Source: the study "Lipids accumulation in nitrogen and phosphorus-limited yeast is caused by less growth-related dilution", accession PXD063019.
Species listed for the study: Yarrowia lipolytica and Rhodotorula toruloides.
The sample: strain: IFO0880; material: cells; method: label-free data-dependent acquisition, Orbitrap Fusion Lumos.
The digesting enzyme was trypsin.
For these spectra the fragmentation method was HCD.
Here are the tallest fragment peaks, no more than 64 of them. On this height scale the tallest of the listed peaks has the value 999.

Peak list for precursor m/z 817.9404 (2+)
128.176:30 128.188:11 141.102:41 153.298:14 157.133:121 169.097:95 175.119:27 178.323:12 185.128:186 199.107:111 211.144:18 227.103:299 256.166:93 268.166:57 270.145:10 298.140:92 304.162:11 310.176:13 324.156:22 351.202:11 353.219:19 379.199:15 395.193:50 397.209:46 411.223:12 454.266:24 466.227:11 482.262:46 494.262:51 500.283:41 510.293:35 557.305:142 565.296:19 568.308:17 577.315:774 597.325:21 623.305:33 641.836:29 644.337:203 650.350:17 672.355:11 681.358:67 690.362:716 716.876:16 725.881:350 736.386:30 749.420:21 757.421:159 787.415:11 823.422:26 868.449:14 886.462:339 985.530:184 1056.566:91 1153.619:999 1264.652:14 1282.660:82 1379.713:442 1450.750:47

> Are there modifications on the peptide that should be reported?
No.

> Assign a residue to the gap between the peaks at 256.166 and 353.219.
A gap of 97.053 fits proline (P), residue mass 97.053.

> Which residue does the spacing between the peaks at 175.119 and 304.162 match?
A difference of 129.043 is observed; it matches glutamate (E), residue mass 129.043.

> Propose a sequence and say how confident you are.
ALAPEPAVELSGPVER (secure)

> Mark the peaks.
141.102 (internal AP-CO) | 157.133 (a2) | 169.097 (internal AP) | 175.119 (y1) | 185.128 (b2) | 199.107 (internal PE-CO) | 227.103 (internal PE) | 256.166 (b3) | 268.166 (internal PAV) | 298.140 (internal APE) | 304.162 (y2) | 324.156 (internal PEP) | 353.219 (b4) | 395.193 (internal APEP) | 397.209 (internal EPAV) | 411.223 (internal LAPE) | 454.266 (a5) | 482.262 (b5) | 494.262 (internal PEPAV) | 500.283 (y4) | 510.293 (internal PAVEL) | 557.305 (y5) | 568.308 (y11-H2O++) | 577.315 (y11++) | 597.325 (internal PAVELS) | 623.305 (internal PEPAVE) | 641.836 (y12++) | 644.337 (y6) | 650.350 (b7) | 681.358 (y13-H2O++) | 690.362 (y13++) | 716.876 (y14-H2O++) | 725.881 (y14++) | 749.420 (b8) | 757.421 (y7) | 868.449 (y8-H2O) | 886.462 (y8) | 985.530 (y9) | 1056.566 (y10) | 1153.619 (y11) | 1264.652 (y12-H2O) | 1282.660 (y12) | 1379.713 (y13) | 1450.750 (y14)